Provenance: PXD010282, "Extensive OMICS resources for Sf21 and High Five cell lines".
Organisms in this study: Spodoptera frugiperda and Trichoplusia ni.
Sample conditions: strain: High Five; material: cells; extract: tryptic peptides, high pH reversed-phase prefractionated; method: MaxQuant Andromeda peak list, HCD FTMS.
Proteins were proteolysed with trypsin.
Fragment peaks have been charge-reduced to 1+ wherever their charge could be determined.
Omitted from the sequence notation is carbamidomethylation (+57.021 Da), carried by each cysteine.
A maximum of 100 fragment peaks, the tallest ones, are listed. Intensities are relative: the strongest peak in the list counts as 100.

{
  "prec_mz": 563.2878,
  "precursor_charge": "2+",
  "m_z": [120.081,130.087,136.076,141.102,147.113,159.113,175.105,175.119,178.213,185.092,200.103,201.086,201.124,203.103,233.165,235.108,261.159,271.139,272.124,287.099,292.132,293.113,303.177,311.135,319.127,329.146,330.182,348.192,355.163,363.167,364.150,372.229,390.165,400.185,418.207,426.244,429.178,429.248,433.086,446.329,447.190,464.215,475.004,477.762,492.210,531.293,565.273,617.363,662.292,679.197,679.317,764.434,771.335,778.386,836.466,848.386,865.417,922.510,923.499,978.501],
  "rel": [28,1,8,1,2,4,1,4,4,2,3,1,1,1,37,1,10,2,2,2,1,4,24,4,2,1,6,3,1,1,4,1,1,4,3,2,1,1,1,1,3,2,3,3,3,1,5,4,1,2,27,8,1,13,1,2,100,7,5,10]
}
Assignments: 175.119 (y1 +R), 303.177 (y2 +Q), 418.207 (y3 +D), 565.273 (y4 +F), 679.317 (y5 +N), 778.386 (y6 +V), 865.417 (y7 +S), 978.501 (y8 +L), 261.159 (b2 +FL), 348.192 (b3 +S), 662.292 (y5-NH3), 848.386 (y7-NH3), 330.182 (b3-H2O), 429.248 (b4-H2O), 233.165 (a2), 201.124 (internal LS), 120.081 (immonium F)
First choice: FLSVNFDQR - secure
PTMs: none; Elemental formula: C51H76N14O15; Precursor error: -0.4 ppm; Matched intensity: 72%; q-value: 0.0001; Source protein: DNA ligase 1 isoform X1 (LOC113501346, A0A7E5WDK9); Location: 725-733; Observed mass: 1124.561 Da